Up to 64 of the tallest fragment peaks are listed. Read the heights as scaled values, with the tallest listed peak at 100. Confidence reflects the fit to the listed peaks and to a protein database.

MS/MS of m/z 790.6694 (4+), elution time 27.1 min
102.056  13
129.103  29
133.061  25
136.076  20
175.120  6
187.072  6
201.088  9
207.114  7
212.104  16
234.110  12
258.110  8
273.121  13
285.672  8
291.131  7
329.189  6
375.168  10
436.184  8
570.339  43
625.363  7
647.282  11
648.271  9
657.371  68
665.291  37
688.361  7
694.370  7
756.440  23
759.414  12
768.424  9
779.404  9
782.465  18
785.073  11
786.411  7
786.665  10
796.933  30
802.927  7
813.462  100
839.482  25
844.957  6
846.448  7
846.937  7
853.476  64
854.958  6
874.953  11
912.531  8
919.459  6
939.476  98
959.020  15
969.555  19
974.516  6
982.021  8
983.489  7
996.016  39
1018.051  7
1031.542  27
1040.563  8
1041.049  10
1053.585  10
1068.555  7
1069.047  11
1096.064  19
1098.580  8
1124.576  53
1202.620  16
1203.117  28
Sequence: YLERLDRNGVTTVSSGEIAEGVGVSPAQVR, 0.90
Modified residues: none
Calculated monoisotopic mass: 3158.6320 Da
Error: +5.2 ppm
Bonds covered: 14 of 29
Protein: Redox-sensing transcriptional repressor Rex (rex, A0A1M6L7M0)
Precursor neutral mass: 3158.648 Da
Stretches of unproven order: Y1-V13, P26-V29
What each peak is: 175.120 is y1; 570.339 is y5; 285.672 is y5^2; 657.371 is y6; 329.189 is y6^2; 756.440 is y7; 813.462 is y8; 912.531 is y9; 969.555 is y10; 759.414 is b13^2; 802.927 is b14^2; 846.448 is b15^2; 874.953 is b16^2; 939.476 is b17^2; 996.016 is b18^2; 1031.542 is b19^2; 1096.064 is b20^2; 1124.576 is b21^2; 1202.620 is b23^2; 786.411 is precursor-17^4; 187.072 is internal-GE; 201.088 is internal-AE; 258.110 is internal-AEG; 102.056 is Imm-E; 136.076 is Imm-Y; 786.665 is precursor-17^4 iso1; 1203.117 is b23^2 iso1

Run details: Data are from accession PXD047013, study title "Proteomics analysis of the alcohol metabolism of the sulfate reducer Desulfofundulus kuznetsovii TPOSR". The sample was sourced from Desulfofundulus sp. TPOSR. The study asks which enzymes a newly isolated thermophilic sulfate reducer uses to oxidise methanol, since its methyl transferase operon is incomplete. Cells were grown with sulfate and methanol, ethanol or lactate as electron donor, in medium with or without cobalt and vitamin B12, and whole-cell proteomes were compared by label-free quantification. Proteins were proteolysed with trypsin. Mass spectrometer: Orbitrap Exploris 480. Fragmentation method: HCD.